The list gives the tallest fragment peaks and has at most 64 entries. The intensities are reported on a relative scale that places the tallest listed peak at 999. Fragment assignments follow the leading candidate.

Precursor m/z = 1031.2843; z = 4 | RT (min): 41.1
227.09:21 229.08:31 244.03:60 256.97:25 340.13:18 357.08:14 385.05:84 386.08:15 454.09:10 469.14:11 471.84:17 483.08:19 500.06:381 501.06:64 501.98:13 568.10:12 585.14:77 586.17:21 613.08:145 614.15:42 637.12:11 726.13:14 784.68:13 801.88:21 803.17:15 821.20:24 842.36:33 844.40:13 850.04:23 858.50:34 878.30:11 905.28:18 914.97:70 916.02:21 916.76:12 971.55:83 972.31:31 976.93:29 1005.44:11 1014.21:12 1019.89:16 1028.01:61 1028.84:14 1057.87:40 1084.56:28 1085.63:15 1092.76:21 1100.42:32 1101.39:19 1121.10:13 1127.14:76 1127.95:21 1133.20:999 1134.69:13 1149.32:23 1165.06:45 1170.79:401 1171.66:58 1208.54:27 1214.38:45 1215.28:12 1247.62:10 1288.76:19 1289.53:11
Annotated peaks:
mz,ion
229.08,a2
256.97,b2
385.05,b3
386.08,b3 M+1
500.06,b4
501.06,b4 M+1
585.14,a5
613.08,b5
614.15,b5 M+1
842.36,y7
971.55,y8 or y16++
1100.42,y9
1101.39,y9 M+1
1133.20,y30+++
1170.79,y31+++
1214.38,y10
1215.28,y10 M+1
Sequence: C(+39.99)IQDILPELEAGSHPEALSHFLLLLKNEEPTNEIIR
How sure: possible
Measured neutral mass: 4121.108 Da

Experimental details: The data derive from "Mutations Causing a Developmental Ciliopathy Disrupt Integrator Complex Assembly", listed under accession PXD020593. Organisms in this study: Drosophila melanogaster and Homo sapiens. The proteins were cleaved with trypsin. Mass spectrometer used: Orbitrap Fusion. Fragment tolerance: 0.5 m/z.